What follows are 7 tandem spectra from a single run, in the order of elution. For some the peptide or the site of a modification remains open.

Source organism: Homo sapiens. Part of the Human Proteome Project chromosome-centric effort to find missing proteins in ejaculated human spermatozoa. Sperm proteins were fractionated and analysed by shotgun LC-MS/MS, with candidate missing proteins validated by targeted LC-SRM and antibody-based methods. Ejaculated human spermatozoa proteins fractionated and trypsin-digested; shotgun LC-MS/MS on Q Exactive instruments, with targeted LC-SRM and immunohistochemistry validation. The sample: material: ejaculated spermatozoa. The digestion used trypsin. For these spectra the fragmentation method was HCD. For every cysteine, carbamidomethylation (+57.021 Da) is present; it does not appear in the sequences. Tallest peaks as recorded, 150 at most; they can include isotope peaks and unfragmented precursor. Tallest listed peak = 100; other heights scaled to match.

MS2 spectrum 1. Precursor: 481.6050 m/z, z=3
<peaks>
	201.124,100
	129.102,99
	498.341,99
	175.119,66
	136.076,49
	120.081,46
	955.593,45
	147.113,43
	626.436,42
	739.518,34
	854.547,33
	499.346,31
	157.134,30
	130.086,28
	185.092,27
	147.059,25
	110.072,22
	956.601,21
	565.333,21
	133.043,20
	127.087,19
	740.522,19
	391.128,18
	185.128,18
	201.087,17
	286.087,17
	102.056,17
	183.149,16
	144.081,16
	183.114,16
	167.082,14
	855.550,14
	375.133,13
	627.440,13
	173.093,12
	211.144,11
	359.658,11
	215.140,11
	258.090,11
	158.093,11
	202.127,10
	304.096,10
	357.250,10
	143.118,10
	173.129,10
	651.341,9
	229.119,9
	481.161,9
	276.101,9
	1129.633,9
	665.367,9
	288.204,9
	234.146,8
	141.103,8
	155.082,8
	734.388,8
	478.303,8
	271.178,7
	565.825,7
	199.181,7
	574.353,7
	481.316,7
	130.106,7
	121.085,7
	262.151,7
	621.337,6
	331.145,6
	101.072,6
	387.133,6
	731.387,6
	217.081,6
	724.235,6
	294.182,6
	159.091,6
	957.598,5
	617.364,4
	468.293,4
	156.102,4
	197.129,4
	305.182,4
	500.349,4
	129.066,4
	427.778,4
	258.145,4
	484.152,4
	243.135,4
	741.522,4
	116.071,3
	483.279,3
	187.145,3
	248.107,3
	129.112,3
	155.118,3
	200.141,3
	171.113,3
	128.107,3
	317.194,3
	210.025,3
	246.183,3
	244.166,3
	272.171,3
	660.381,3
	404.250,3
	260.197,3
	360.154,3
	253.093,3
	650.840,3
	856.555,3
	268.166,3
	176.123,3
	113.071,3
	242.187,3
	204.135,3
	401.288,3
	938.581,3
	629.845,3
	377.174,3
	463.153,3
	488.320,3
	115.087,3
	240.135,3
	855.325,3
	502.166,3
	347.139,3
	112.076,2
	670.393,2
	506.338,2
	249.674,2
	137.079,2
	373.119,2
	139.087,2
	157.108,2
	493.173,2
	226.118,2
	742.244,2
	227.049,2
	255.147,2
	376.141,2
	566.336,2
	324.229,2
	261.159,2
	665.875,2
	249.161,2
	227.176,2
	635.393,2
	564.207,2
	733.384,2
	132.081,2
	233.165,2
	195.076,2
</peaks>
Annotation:
175.12 y1
288.20 y2
401.29 y3
498.34 y4
249.67 y4^2
626.44 y5
739.52 y6
854.55 y7
427.78 y7^2
955.59 y8
478.30 y8^2
157.11 y1-H2O
158.09 y1-NH3
271.18 y2-NH3
129.10 a1
200.14 a2
324.23 int PIL
102.06 immonium E
129.11 immonium R
130.11 a1 13C
176.12 y1 13C
499.35 y4 13C
500.35 y4 13C2
627.44 y5 13C
740.52 y6 13C
741.52 y6 13C2
855.55 y7 13C
856.56 y7 13C2
956.60 y8 13C
957.60 y8 13C2
Ranking:
1. [+43.0058]-IAEMTDIKPILR	99%
Elemental formula: C63H111N17O19S
Mass error: -2.2 ppm

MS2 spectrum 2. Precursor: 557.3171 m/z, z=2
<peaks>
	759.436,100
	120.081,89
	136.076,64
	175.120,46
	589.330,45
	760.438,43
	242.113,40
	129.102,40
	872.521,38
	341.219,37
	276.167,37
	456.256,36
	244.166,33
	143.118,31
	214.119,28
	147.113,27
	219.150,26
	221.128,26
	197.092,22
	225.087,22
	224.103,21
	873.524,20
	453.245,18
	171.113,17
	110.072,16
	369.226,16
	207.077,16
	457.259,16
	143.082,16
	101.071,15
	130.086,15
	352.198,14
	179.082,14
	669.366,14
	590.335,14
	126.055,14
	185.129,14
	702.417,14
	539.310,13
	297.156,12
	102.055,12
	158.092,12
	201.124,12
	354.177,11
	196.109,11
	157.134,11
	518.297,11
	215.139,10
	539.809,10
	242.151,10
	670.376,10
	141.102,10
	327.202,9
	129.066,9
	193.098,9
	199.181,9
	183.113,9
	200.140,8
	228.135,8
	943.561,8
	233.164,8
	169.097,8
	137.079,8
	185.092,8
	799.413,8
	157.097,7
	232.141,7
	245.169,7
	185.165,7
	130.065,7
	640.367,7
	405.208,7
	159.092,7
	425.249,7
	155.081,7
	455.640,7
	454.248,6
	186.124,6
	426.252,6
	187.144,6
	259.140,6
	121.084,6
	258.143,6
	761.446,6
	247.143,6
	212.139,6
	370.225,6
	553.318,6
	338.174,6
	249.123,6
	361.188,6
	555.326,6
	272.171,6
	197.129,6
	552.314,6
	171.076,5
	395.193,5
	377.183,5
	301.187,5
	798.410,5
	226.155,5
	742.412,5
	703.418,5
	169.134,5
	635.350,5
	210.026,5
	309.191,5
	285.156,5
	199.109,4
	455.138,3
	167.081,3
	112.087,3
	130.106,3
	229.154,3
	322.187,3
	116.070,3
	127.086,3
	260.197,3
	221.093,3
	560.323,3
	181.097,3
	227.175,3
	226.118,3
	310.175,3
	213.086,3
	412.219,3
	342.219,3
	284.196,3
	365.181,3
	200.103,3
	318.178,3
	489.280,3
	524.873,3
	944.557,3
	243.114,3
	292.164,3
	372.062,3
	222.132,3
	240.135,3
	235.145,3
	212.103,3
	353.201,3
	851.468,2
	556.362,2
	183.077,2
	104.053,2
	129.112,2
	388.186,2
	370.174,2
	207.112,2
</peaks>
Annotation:
175.12 y1
276.17 y2
405.21 y3
518.30 y4
589.33 y5
702.42 y6
759.44 y7
872.52 y8
943.56 y9
171.08 b1
242.11 b2
412.22 b4
158.09 y1-NH3
259.14 y2-NH3
388.19 y3-NH3
742.41 y7-NH3
224.10 b2-H2O
225.09 b2-NH3
338.17 b3-NH3
395.19 b4-NH3
143.08 a1
214.12 a2
327.20 a3
242.15 int AIG
284.20 int IGI
101.07 immonium Q
102.06 immonium E
112.09 immonium R-NH3
129.11 immonium R
243.11 b2 13C
590.34 y5 13C
703.42 y6 13C
760.44 y7 13C
761.45 y7 13C2
873.52 y8 13C
944.56 y9 13C
Ranking:
1. [+42.0106]-QAIGIALETR	99%
Elemental formula: C48H84N14O16
Mass error: +0.6 ppm

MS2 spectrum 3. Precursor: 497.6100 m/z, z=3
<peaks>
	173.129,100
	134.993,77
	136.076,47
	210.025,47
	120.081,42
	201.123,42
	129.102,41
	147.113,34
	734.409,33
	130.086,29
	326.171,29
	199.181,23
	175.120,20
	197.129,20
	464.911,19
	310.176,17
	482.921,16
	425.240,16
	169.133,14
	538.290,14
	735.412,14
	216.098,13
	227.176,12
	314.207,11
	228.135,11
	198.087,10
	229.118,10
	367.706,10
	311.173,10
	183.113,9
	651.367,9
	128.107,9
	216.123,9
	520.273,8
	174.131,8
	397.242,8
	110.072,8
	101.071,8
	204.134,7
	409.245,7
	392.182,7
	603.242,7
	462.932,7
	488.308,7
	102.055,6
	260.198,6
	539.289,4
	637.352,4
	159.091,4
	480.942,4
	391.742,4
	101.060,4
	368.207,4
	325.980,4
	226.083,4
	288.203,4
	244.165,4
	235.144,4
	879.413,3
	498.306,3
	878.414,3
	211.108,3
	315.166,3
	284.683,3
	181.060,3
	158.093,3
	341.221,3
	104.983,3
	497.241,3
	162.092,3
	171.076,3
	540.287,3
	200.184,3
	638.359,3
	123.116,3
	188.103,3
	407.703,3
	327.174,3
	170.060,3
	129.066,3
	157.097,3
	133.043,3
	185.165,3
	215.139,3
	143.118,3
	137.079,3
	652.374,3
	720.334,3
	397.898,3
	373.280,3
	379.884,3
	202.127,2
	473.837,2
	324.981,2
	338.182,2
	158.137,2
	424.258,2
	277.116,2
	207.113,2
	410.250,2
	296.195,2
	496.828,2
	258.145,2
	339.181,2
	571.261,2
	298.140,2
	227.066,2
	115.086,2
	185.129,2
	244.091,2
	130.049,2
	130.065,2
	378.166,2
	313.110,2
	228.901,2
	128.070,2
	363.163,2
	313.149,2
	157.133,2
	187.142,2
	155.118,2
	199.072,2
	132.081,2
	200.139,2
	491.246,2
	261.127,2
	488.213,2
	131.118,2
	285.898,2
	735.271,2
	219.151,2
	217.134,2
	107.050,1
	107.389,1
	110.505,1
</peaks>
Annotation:
147.11 y1
310.18 y2
409.25 y3
538.29 y4
637.35 y5
734.41 y6
367.71 y6^2
201.12 b2
314.21 b3
129.10 y1-H2O
130.09 y1-NH3
520.27 y4-H2O
183.11 b2-H2O
296.20 b3-H2O
173.13 a2
311.17 int NPV
313.15 int TNP
326.17 int PVE
392.18 int EVY
425.24 int PVEV
102.06 immonium E
136.08 immonium Y
137.08 immonium Y 13C
174.13 a2 13C
202.13 b2 13C
327.17 int PVE 13C
368.21 y6^2 13C
410.25 y3 13C
539.29 y4 13C
540.29 y4 13C2
638.36 y5 13C
735.41 y6 13C
Ranking:
1. SLIIN[+0.9840]TNPVEVYK	65%
2. SLIINTN[+0.9840]PVEVYK	30%

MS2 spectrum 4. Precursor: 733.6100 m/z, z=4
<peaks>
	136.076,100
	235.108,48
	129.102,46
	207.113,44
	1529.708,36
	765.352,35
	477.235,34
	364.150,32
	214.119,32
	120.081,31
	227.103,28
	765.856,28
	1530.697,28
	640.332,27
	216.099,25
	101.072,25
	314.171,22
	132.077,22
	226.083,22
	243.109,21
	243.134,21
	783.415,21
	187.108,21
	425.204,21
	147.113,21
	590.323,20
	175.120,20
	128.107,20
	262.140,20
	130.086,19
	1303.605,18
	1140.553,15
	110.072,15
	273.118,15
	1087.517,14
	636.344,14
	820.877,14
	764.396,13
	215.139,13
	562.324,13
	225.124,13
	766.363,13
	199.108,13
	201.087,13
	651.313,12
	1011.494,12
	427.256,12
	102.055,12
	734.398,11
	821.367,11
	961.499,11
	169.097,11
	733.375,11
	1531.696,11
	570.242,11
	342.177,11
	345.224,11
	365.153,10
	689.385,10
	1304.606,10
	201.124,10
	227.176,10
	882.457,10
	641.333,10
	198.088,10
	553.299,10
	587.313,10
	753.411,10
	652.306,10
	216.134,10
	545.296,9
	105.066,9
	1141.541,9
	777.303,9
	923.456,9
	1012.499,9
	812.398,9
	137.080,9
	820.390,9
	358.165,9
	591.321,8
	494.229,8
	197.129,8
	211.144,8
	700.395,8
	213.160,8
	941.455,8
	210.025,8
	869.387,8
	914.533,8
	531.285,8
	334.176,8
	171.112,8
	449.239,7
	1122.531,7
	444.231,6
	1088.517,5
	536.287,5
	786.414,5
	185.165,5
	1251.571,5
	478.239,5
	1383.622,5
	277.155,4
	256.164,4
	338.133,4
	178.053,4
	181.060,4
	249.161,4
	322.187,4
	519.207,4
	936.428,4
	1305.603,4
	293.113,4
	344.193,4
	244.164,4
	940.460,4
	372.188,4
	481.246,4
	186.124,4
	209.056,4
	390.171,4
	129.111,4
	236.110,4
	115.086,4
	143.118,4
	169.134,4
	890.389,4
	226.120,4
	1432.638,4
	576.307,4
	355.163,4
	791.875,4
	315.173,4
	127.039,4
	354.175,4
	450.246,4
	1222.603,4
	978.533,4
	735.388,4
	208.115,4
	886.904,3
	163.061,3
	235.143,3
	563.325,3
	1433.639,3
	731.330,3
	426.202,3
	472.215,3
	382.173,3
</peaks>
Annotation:
147.11 y1
262.14 y2
425.20 y3
553.30 y4
277.16 y4^2
640.33 y5
214.12 y5^3
753.41 y6
882.46 y7
1011.49 y8
1140.55 y9
1303.61 y10
652.31 y10^2
1432.64 y11
1529.71 y12
765.35 y12^2
886.90 y14^2
936.43 y15^2
923.46 y24^3
235.11 b2
364.15 b3
477.24 b4
590.32 b5
689.39 b6
961.50 b9
129.10 y1-H2O
130.09 y1-NH3
1122.53 y9-H2O
820.88 y13-NH3^2
207.11 a2
449.24 a4
562.32 a5
169.10 int VS-H2O
185.17 int LV-CO
187.11 int VS
198.09 int SQ-H2O
199.11 int PE-CO
201.09 int AE
201.12 int IS
213.16 int LV
215.14 int EL-CO
216.10 int SQ
216.13 int SK
225.12 int EL-H2O
226.12 int QP
227.10 int PE
227.18 int LL
243.13 int EL
256.16 int GVV
273.12 int SQG
293.11 int EY
314.17 int AEL
355.16 int QPE
372.19 int VSQG
427.26 int AELL
519.21 int PEYE
101.07 immonium Q
102.06 immonium E
136.08 immonium Y
137.08 immonium Y 13C
208.12 a2 13C
236.11 b2 13C
315.17 int AEL 13C
365.15 b3 13C
450.25 a4 13C
478.24 b4 13C
563.33 a5 13C
641.33 y5 13C
765.86 y12^2 13C
766.36 y12^2 13C2
1012.50 y8 13C
1304.61 y10 13C
1305.60 y10 13C2
1433.64 y11 13C
Ranking:
1. YAELLVSQGVVN[+0.9840]QPEYEEEISKYDK	60%
2. YAELLVSQGVVNQ[+0.9840]PEYEEEISKYDK	35%

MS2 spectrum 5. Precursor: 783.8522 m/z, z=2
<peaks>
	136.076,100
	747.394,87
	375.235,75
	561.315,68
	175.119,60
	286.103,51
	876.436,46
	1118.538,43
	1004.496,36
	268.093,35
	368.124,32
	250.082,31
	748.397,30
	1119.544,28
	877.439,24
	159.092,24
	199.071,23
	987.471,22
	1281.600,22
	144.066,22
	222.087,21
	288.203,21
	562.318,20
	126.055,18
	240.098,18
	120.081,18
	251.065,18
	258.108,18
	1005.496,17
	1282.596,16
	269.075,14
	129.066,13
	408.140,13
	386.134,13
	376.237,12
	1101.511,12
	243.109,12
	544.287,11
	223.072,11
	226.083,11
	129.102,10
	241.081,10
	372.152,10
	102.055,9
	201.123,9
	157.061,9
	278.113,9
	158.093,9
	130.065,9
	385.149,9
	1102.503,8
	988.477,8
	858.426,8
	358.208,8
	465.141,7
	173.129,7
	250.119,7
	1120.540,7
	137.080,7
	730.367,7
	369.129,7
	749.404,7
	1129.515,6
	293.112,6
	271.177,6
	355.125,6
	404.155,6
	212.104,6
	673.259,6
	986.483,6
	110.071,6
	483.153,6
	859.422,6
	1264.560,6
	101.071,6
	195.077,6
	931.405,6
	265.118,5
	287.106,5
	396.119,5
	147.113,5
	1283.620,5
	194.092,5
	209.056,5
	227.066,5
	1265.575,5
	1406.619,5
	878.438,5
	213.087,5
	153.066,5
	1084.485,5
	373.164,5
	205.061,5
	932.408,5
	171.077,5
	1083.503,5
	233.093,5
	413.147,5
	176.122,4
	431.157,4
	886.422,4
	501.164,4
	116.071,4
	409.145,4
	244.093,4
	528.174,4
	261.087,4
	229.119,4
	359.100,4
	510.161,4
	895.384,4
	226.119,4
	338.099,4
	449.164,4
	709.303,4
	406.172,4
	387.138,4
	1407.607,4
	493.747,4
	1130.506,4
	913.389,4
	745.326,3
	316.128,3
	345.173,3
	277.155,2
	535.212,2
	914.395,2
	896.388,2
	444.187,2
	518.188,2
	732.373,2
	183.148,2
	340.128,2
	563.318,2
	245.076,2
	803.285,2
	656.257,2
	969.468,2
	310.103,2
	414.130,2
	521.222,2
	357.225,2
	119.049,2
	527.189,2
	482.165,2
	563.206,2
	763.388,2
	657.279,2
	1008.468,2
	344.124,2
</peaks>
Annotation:
175.12 y1
288.20 y2
375.24 y3
561.32 y4
747.39 y5
876.44 y6
1004.50 y7
1118.54 y8
1281.60 y9
286.10 b2
449.16 b3
563.21 b4
158.09 y1-NH3
271.18 y2-NH3
357.23 y3-H2O
358.21 y3-NH3
544.29 y4-NH3
730.37 y5-NH3
858.43 y6-H2O
986.48 y7-H2O
987.47 y7-NH3
493.75 y7-H2O^2
1101.51 y8-NH3
268.09 b2-H2O
269.08 b2-NH3
431.16 b3-H2O
673.26 b5-H2O
803.29 b6-NH3
144.07 a1
258.11 a2
535.21 a4
173.13 int SL-CO
201.12 int SL
243.11 int NQ
250.12 int NY-CO
278.11 int NY
316.13 int EW
345.17 int WW-CO
372.15 int NQE
373.16 int WW
406.17 int YNQ
444.19 int QEW
101.07 immonium Q
102.06 immonium E
136.08 immonium Y
159.09 immonium W
137.08 immonium Y 13C
176.12 y1 13C
287.11 b2 13C
376.24 y3 13C
562.32 y4 13C
563.32 y4 13C2
748.40 y5 13C
749.40 y5 13C2
859.42 y6-H2O 13C
877.44 y6 13C
878.44 y6 13C2
988.48 y7-NH3 13C
1005.50 y7 13C
1119.54 y8 13C
1120.54 y8 13C2
1282.60 y9 13C
Ranking:
1. [+42.0106]-ENYNQEWWSLR	99%
Elemental formula: C71H95N19O22
Mass error: -0.0 ppm

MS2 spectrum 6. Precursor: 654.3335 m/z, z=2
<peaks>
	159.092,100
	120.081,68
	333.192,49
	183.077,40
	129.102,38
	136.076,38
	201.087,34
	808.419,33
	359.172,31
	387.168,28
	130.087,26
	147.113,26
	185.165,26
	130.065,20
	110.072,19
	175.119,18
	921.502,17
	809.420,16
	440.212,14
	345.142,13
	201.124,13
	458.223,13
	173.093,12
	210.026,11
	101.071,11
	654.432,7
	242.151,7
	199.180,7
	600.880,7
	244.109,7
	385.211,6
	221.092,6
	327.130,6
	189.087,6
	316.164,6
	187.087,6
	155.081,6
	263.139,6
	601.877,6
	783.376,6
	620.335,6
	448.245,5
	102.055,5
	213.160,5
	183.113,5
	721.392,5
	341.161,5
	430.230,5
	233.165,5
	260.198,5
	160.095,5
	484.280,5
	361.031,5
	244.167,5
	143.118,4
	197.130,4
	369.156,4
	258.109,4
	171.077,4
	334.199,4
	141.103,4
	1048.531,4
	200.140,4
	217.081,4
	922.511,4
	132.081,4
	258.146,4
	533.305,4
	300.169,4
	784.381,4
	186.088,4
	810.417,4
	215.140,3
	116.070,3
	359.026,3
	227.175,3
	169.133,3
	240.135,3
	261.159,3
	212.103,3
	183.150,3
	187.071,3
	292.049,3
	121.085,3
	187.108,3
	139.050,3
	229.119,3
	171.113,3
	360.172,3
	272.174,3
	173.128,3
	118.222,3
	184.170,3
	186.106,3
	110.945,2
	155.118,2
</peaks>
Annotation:
147.11 y1
333.19 y2
533.31 y4
620.34 y5
721.39 y6
808.42 y7
921.50 y8
201.09 b2
387.17 b3
129.10 y1-H2O
130.09 y1-NH3
316.16 y2-NH3
183.08 b2-H2O
369.16 b3-H2O
116.07 a1
173.09 a2
359.17 a3
171.08 int ST-H2O
173.13 int IS-CO
183.11 int IS-H2O
189.09 int ST
201.12 int IS
244.11 int GW
272.17 int WI-CO
300.17 int WI
159.09 immonium W
160.10 immonium W 13C
360.17 a3 13C
809.42 y7 13C
810.42 y7 13C2
922.51 y8 13C
Ranking:
1. [+42.0106]-TGWISTSSIWK	99%
Elemental formula: C61H90N14O18
Mass error: -2.5 ppm

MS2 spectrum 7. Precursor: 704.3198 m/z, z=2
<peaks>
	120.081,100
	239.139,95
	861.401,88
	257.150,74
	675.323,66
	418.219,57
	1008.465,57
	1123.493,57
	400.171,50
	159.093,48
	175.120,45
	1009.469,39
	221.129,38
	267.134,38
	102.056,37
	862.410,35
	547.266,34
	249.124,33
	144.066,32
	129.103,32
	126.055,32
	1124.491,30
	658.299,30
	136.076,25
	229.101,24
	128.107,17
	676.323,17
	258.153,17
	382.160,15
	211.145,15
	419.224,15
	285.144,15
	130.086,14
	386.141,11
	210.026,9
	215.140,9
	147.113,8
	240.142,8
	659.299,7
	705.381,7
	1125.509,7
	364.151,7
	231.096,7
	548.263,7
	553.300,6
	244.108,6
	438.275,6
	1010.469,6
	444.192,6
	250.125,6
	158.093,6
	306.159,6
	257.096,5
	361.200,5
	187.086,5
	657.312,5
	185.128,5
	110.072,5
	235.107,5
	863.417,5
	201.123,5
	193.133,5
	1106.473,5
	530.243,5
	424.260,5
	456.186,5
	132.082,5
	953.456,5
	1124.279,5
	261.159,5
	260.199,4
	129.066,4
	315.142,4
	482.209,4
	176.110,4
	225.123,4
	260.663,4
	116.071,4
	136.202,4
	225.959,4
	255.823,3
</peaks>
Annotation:
175.12 y1
361.20 y2
418.22 y3
547.27 y4
675.32 y5
861.40 y6
1008.47 y7
1123.49 y8
285.14 b2
400.17 b3
158.09 y1-NH3
530.24 y4-NH3
657.31 y5-H2O
658.30 y5-NH3
1106.47 y8-NH3
267.13 b2-H2O
382.16 b3-H2O
144.07 a1
257.15 a2
244.11 int GW
102.06 immonium E
120.08 immonium F
159.09 immonium W
258.15 a2 13C
419.22 y3 13C
659.30 y5-NH3 13C
676.32 y5 13C
862.41 y6 13C
863.42 y6 13C2
1009.47 y7 13C
1010.47 y7 13C2
1124.49 y8 13C
Ranking:
1. [+42.0106]-ELDFWQEGWR	99%
Elemental formula: C66H86N16O19
Mass error: -0.3 ppm